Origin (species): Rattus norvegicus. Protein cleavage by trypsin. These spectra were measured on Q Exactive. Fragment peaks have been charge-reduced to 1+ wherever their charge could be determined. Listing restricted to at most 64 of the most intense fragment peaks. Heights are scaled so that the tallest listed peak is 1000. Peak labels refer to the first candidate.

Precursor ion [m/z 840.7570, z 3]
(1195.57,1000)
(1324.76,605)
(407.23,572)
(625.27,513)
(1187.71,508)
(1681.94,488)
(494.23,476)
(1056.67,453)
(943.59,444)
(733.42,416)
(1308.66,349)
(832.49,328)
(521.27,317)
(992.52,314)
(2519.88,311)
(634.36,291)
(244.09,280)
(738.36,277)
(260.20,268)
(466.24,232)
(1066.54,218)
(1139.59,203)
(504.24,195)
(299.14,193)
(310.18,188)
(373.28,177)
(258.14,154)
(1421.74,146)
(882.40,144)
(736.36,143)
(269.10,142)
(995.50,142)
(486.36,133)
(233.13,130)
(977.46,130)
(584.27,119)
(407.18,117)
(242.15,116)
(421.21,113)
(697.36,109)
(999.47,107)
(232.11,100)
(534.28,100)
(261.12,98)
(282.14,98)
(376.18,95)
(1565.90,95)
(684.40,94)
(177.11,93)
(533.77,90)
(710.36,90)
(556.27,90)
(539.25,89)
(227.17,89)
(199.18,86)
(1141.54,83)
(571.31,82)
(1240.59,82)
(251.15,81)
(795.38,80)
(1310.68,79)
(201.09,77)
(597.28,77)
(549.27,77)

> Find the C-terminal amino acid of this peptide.
That is lysine (K).

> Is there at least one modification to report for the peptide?
Yes, it bears carbamidomethylation on C14.

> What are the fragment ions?
310.18 (y2) | 407.23 (y3) | 521.27 (y4) | 634.36 (y5) | 733.42 (y6) | 832.49 (y7) | 992.52 (y8) | 1139.59 (y9) | 584.27 (b5) | 697.36 (b6) | 504.24 (y4-17) | 299.14 (a2) | 556.27 (a5) | 258.14 (internal SGL) | 407.18 (internal FC[Carbamidomethyl]V) | 421.21 (internal YSGL)

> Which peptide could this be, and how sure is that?
YYSGLIYTYSGLFC[Carbamidomethyl]VVINPYK
P(correct): 99%

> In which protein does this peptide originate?
Myosin-10 (Myh10, Q9JLT0), residues 109 to 129 (other genes whose proteins hold it: 2).

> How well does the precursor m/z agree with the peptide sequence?
That is an error of +1.8 ppm, since the calculated m/z is 840.7555.

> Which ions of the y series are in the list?
y2, y3, y4, y5, y6, y7, y8 and y9.